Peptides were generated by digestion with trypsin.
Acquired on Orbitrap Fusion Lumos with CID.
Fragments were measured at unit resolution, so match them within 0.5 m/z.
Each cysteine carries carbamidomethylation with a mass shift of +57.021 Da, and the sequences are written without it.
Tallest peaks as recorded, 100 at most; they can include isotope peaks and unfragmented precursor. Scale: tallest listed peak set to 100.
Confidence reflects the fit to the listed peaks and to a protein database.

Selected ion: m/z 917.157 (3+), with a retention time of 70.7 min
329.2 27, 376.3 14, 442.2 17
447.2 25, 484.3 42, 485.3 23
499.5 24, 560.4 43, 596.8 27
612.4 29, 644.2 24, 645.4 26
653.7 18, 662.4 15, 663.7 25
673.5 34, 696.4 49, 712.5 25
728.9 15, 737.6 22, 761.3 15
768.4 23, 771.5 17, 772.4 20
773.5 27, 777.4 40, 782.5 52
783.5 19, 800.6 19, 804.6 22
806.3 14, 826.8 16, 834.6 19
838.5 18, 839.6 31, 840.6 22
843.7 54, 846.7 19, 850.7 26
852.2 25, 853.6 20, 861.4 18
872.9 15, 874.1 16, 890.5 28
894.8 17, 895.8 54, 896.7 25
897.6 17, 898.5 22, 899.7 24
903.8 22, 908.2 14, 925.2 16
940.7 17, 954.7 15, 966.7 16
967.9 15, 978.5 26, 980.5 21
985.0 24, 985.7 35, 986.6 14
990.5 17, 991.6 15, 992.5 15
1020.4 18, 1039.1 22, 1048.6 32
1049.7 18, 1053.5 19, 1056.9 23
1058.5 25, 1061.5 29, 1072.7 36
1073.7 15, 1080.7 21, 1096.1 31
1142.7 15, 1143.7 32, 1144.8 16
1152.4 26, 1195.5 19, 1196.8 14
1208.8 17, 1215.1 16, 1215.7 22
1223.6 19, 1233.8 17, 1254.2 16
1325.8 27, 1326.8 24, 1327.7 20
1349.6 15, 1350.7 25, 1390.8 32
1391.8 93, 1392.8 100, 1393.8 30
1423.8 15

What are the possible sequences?
YVRPDVQTVCLGM(+15.99)AASAAAVLLAAGTK [90%]

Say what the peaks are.
376.3 y4, 447.2 y5, 560.4 y6, 673.5 y7, 768.4 b13 2+, 772.4 y8, 839.6 b15 2+, 843.7 y9, 846.7 y18 2+, 895.8 y19 2+, 985.7 y11, 986.6 y11 isotope, 1039.1 b20 2+, 1058.5 b9, 1072.7 y12, 1073.7 y12 isotope, 1143.7 y13, 1144.8 y13 isotope

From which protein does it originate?
ATP-dependent Clp protease proteolytic subunit (clpP, U1F3J3), residues 118 to 144.

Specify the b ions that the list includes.
b9, b13, b15 and b20.

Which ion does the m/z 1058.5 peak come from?
m/z 1058.5 is b9: the first 9 residues (YVRPDVQTV), charge 1+.

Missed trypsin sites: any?
Count: 0.